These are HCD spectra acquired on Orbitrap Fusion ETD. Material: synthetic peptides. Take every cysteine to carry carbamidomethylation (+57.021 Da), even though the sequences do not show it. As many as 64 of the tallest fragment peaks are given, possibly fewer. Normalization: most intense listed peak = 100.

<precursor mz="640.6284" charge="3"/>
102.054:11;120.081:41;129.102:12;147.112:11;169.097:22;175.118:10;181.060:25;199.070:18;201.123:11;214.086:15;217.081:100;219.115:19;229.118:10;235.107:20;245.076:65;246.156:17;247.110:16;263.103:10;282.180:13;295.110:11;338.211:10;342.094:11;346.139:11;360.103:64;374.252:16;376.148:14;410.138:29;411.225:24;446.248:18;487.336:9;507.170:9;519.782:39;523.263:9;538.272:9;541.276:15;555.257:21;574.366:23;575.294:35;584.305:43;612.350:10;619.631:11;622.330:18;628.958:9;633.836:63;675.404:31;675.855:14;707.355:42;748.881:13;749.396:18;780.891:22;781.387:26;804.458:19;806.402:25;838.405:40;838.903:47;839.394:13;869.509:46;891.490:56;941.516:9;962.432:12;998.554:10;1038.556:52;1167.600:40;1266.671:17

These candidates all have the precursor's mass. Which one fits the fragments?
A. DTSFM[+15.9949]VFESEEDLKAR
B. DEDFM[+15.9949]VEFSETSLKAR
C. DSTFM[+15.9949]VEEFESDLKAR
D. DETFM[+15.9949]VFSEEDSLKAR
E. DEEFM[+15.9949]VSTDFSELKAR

The answer is B. In terms of matched b and y ions, the counts are 5 for A, 21 for B, 4 for C, 7 for D and 6 for E.

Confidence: secure, 99%
Peak annotations: 217.081 is a2+, 245.076 is b2+, 360.103 is b3+, 633.836 is y11++, 891.490 is y8+, 1038.556 is y9+, 838.903 is y14++ isotope, 584.305 is y10++, 707.355 is y12++, 120.081 is Imm-F, 838.405 is y14++, 1167.600 is y10+, 519.782 is y9++, 575.294 is y10-H2O++, 410.138 is int. DFM[+15.9949], 781.387 is y13++ isotope, 806.402 is y14-CH4SO++, 574.366 is y5+, 780.891 is y13++, 235.107 is int. FS, 804.458 is y7+, 219.115 is int. M[+15.9949]V-CO, 446.248 is y8++, 246.156 is y2+, 1266.671 is y11+, 374.252 is y3+, 247.110 is int. M[+15.9949]V, 376.148 is int. M[+15.9949]VE, 839.394 is y14++ 2nd isotope, 748.881 is y13-CH4SO++, 201.123 is int. SL, 295.110 is int. FM[+15.9949], 342.094 is b3-H2O+, 102.054 is Imm-E, 229.118 is int. VE, 175.118 is y1+, 263.103 is int. DF, 338.211 is y6++, 487.336 is y4+, 507.170 is b4+